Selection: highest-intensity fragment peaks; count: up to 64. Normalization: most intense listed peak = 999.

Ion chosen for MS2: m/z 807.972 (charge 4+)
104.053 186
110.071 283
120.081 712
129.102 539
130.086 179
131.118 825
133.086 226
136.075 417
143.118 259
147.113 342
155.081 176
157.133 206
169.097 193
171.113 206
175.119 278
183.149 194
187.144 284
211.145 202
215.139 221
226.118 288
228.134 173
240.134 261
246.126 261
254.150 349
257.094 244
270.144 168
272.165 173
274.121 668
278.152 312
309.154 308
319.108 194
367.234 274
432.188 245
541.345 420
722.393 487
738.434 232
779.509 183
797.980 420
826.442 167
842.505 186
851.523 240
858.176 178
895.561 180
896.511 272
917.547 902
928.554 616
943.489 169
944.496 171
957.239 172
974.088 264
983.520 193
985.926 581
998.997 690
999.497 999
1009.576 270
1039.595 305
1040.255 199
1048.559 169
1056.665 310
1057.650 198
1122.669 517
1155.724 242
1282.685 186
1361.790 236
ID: IC[+57.0215]SAIINLFHLIPAAPQTLVKPLLEVVMK (highly likely)
PTMs: carbamidomethylation on C2 | Elemental formula: C151H254N36O37S2 | Matched intensity: 37% | Bond coverage: 9 of 28 | Protein's organism: Homo sapiens | Order taken from the database: I1-C2, S3-A4, I5-L11, P13-A15, P16-L19, V20-K21, P22-V27
Fragment annotation:
104.053 186 M immonium
110.071 283 H immonium
120.081 712 F immonium
129.102 539 y1-18
130.086 179 y1-17
131.118 825 unknown
133.086 226 unknown
136.075 417 unknown
143.118 259 unknown
147.113 342 y1
155.081 176 unknown
157.133 206 unknown
169.097 193 unknown
171.113 206 unknown
175.119 278 unknown
183.149 194 unknown
187.144 284 unknown
211.145 202 unknown
215.139 221 unknown
226.118 288 unknown
228.134 173 unknown
240.134 261 int(PAA)
246.126 261 a2
254.150 349 unknown
257.094 244 unknown
270.144 168 unknown
272.165 173 unknown
274.121 668 b2
278.152 312 y2
309.154 308 unknown
319.108 194 int(C[+57.0215]SA)
367.234 274 unknown
432.188 245 b4
541.345 420 unknown
722.393 487 unknown
738.434 232 unknown
779.509 183 unknown
797.980 420 y14(2+)
826.442 167 unknown
842.505 186 unknown
851.523 240 unknown
858.176 178 unknown
895.561 180 unknown
896.511 272 unknown
917.547 902 y17(2+)
928.554 616 y8
943.489 169 unknown
944.496 171 unknown
957.239 172 unknown
974.088 264 y18(2+)
983.520 193 unknown
985.926 581 y27(3+)
998.997 690 unknown
999.497 999 unknown
1009.576 270 unknown
1039.595 305 unknown
1040.255 199 unknown
1048.559 169 unknown
1056.665 310 unknown
1057.650 198 unknown
1122.669 517 unknown
1155.724 242 y10
1282.685 186 b11
1361.790 236 unknown

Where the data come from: The sample was obtained from Homo sapiens. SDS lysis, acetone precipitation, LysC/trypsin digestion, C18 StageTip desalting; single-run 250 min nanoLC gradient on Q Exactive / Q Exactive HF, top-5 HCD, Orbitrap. The peptides come from proteins digested with trypsin. The method of fragmentation was HCD.